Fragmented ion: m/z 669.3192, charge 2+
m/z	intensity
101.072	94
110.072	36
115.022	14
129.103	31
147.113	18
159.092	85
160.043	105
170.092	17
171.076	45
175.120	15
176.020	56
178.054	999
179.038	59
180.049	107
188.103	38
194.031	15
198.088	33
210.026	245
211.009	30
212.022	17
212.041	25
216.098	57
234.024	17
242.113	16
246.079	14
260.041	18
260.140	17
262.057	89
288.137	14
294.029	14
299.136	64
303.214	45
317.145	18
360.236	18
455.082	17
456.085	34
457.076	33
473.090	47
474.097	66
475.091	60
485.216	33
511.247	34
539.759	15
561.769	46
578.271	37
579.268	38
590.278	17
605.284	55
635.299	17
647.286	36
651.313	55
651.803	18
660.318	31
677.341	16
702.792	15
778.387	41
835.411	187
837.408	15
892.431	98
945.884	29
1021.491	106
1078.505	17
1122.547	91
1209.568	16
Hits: unassigned
Observed mass: 1336.624 Da

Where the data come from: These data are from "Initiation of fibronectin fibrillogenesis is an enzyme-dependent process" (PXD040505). Organism: Homo sapiens. The sample was digested using trypsin. Fragmentation by HCD.